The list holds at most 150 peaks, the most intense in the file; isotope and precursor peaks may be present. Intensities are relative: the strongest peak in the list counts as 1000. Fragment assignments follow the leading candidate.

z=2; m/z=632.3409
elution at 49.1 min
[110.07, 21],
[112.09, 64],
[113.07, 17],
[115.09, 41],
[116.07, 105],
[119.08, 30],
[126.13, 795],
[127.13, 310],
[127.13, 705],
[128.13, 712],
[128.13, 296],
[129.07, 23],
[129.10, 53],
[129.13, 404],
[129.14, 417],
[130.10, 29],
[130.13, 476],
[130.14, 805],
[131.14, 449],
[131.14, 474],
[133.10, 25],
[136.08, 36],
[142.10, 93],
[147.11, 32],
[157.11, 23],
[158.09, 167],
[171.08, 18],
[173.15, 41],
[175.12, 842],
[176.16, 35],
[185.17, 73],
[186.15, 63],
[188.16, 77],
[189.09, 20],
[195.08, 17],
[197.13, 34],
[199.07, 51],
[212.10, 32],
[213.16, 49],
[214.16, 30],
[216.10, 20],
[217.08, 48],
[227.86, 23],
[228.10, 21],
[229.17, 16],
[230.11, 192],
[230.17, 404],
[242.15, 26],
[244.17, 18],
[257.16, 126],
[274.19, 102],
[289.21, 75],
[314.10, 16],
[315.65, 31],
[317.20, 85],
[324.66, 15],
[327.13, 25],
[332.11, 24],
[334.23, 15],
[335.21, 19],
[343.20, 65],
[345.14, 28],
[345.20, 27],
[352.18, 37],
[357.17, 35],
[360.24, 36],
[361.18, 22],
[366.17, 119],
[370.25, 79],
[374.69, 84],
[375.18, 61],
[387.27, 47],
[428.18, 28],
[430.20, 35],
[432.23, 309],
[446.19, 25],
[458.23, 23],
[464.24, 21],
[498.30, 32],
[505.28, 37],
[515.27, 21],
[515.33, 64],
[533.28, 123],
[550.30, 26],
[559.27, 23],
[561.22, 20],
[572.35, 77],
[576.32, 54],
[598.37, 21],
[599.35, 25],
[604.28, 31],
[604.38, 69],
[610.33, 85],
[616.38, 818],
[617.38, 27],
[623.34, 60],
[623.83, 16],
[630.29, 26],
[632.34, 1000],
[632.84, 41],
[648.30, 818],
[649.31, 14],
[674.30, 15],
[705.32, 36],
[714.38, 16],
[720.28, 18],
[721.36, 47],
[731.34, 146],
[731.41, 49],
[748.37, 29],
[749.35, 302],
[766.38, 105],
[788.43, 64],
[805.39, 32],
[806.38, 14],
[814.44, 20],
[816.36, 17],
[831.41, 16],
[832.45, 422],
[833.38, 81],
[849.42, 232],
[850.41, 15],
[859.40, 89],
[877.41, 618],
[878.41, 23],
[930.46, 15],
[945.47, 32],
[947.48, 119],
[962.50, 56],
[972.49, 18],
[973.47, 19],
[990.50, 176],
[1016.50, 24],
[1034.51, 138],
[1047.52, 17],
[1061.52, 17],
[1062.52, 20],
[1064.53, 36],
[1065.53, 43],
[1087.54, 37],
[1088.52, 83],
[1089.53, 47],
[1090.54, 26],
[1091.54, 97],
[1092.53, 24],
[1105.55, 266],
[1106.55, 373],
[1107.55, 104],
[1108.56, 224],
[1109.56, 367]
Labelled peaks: 175.12 (y1 +R), 274.19 (y2 +V), 387.27 (y3 +L), 515.33 (y4 +Q), 616.38 (y5 +T), 731.41 (y6 +D), 832.45 (y7 +T), 947.48 (y8 +D), 317.20 (b1 +(+229.16)-S), 432.23 (b2 +D), 533.28 (b3 +T), 648.30 (b4 +D), 749.35 (b5 +T), 877.41 (b6 +Q), 990.50 (b7 +L), 157.11 (y1-H2O), 158.09 (y1-NH3), 257.16 (y2-NH3), 370.25 (y3-NH3), 498.30 (y4-NH3), 598.37 (y5-H2O), 599.35 (y5-NH3), 714.38 (y6-NH3), 814.44 (y7-H2O), 930.46 (y8-NH3), 515.27 (b3-H2O), 630.29 (b4-H2O), 731.34 (b5-H2O), 859.40 (b6-H2O), 972.49 (b7-H2O), 973.47 (b7-NH3), 289.21 (a1), 505.28 (a3), 721.36 (a5), 849.42 (a6), 962.50 (a7), 623.34 (precursor-H2O++), 623.83 (precursor-NH3++), 632.34 (precursor++), 185.17 (LV-CO internal), 189.09 (DT-CO internal), 199.07 (DT-H2O internal), 212.10 (TQ-H2O internal), 213.16 (LV internal), 214.16 (QL-CO internal), 217.08 (DT internal), 230.11 (TQ internal), 242.15 (QL internal), 314.10 (DTD-H2O internal), 327.13 (DTQ-H2O internal), 332.11 (DTD internal), 343.20 (TQL internal), 345.14 (DTQ internal), 446.19 (TDTQ internal), 458.23 (DTQL internal), 112.09 (immonium R-NH3), 230.17 (whole tag), 126.13 (reporter ion), 127.13 (reporter ion), 127.13 (reporter ion), 128.13 (reporter ion), 128.13 (reporter ion), 129.13 (reporter ion), 129.14 (reporter ion), 130.13 (reporter ion), 130.14 (reporter ion), 131.14 (reporter ion), 131.14 (reporter ion), 617.38 (y5 isotope), 632.84 (precursor++ isotope), 649.31 (b4 isotope), 878.41 (b6 isotope)
First choice: (+229.16)-SDTDTQLVR (prob. 99%)
Elemental formula: C49[13C]4H91N14[15N]O20
Theoretical neutral mass: 1262.6669 Da
Mass error: +0.2 ppm
Matched intensity: 77%
Cleavages seen: 8 of 8
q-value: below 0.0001
Protein's organism: Drosophila melanogaster
Order not fixed by the main ion series: none

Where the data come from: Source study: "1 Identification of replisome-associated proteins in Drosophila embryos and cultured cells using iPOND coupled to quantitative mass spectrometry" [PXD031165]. The sample was sourced from Drosophila melanogaster. Experimental condition: extract: iPOND streptavidin pull-down of EdU-labelled nascent chromatin; multiplexed conditions: EdU pulse and thymidine chase replicates. Protein digestion was performed with trypsin. The method of fragmentation was HCD.